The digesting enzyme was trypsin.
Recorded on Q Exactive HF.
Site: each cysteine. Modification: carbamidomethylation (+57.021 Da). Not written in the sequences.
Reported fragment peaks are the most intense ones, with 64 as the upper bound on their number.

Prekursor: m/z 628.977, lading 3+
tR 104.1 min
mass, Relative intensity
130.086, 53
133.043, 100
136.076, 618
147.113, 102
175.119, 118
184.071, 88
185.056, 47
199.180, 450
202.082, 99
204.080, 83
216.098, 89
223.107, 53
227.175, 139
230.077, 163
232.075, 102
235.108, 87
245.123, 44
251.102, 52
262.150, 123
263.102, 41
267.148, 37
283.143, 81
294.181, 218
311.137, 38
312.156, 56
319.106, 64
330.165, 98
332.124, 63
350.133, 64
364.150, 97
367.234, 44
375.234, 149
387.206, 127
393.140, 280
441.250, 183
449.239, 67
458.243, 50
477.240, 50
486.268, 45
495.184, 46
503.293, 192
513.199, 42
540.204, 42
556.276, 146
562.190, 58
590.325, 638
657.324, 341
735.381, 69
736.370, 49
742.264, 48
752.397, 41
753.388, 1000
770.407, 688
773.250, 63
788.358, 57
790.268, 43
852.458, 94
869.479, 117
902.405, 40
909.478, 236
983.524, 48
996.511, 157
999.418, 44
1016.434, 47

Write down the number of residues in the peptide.
The peptide is 16 residues long.

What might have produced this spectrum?
LICASNENNVLTDFFK 0.99

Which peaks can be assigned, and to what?
y1 (147.11) | y2 (294.18) | y3 (441.25) | y4 (556.28) | y5 (657.32) | y6 (770.41) | y7 (869.48) | y8 (983.52) | b2 (227.18) | b3 (387.21) | b4 (458.24) | b7 (788.36) | b8 (902.41) | y1-NH3 (130.09) | y6-H2O (752.40) | y6-NH3 (753.39) | b9-NH3 (999.42) | a2 (199.18) | internal SN-H2O (184.07) | internal SN (202.08) | internal CA-CO (204.08) | internal CA (232.08) | internal DF-CO (235.11) | internal DF (263.10) | internal LTD-H2O (312.16) | internal CAS (319.11) | internal LTD (330.17) | internal TDF (364.15) | imm(C(cam)) (133.04)